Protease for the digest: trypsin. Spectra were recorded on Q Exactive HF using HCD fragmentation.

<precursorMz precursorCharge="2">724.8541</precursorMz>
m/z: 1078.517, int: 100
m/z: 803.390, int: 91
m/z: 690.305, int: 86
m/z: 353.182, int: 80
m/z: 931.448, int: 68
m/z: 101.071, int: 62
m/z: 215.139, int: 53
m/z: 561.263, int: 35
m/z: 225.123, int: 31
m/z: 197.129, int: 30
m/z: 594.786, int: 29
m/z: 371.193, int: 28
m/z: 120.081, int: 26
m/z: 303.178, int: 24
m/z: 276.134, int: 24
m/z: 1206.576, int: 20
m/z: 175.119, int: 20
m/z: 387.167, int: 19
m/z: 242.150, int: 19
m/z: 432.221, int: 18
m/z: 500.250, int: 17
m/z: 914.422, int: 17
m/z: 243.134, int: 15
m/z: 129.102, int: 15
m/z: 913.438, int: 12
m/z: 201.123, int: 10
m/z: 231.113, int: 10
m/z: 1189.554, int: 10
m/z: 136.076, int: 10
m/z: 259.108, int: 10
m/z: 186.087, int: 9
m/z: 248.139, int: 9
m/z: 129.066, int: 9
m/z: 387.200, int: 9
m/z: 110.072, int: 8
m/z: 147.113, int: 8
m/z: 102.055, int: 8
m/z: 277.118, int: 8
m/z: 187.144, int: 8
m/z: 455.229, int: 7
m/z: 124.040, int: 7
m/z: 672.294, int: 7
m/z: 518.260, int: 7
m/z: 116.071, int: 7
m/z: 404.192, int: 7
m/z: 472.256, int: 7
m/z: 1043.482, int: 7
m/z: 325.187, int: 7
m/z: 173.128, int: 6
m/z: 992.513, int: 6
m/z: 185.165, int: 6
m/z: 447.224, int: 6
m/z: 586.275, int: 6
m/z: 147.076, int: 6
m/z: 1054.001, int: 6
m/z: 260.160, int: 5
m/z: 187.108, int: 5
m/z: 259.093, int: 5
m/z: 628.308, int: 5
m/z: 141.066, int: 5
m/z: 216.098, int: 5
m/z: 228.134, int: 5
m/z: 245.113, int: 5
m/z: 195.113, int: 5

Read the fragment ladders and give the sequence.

The neutral mass of the precursor (m/z 724.8541, 2+) is 1447.694 Da.

y ions: C-terminus first, starting mass water plus a proton (19.018):
y1 175.119: +156.101 = R
y2 303.178: +128.059 = Q
y3 432.221: +129.043 = E
y4 561.263: +129.042 = E
y5 690.305: +129.042 = E
y6 803.390: +113.085 = L/I
y7 931.448: +128.058 = Q
y8 1078.517: +147.069 = F
y9 1206.576: +128.059 = Q
Final y -> MH+: 242.12 = tentatively E + L/I, or K + N, order unknown

b series (read from the N-terminus; start 1.007, a proton):
b2 243.134: +242.127 = tentatively E + L/I, or K + N, order unknown
b3 371.193: +128.059 = Q
b4 518.260: +147.067 = F

The steps fix {242.127}QFQLEEEQR, where a mass stands for residues that they leave open. Mass does not tell L from I, so L stands for either.

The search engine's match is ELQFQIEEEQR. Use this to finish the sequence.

EL weighs 242.127, for the gap of 242.127.
Its calculated mass is 1447.694 Da, and the precursor gives 1447.694.

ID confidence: confident, 99%
Fragment annotation:
1078.517  y8
803.390  y6
690.305  y5
353.182  b3-H2O
931.448  y7
101.071  immonium Q
215.139  a2
561.263  y4
225.123  b2-H2O
594.786  y9-H2O++
371.193  b3
120.081  immonium F
303.178  y2
276.134  int QF
1206.576  y9
175.119  y1
242.150  int LQ
432.221  y3
500.250  b4-H2O
914.422  y7-NH3
243.134  b2
913.438  y7-H2O
1189.554  y9-NH3
248.139  int QF-CO
102.055  a1
672.294  y5-H2O
518.260  b4
404.192  int QFQ
259.093  int EE
628.308  b5-H2O